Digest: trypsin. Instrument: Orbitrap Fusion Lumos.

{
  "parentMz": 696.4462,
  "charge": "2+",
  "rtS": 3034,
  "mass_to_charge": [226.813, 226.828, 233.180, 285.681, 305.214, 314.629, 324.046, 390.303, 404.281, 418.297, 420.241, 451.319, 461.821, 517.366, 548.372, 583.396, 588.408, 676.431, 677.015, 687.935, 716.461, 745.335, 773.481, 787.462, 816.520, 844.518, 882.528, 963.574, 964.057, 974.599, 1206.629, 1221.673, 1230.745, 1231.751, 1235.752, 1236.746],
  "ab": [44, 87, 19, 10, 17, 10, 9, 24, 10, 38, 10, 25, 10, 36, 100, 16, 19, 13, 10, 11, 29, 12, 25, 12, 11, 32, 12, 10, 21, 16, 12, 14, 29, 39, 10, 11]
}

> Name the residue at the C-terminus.
K, that is, lysine.

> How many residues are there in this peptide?
The peptide has 8 residues.

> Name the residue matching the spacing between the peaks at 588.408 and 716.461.
The step is 128.053; glutamine (Q) has residue mass 128.059 and matches it.

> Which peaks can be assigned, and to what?
451.32 is y1, 548.37 is y2, 676.43 is y4, 974.60 is y7, 418.30 is b1, 517.37 is b2, 588.41 is b3, 716.46 is b4, 773.48 is b5, 844.52 is b6, 787.46 is y5-NH3, 390.30 is a1, 816.52 is a6, 687.94 is parent-NH3^2+, 305.21 is cleaved tag

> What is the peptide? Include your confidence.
{"[TMTpro]-IVAQGAPK[TMTpro]": "very high"}

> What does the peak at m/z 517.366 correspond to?
The annotation at m/z 517.366 is b2, which stands for the first 2 residues (IV), charge 1+.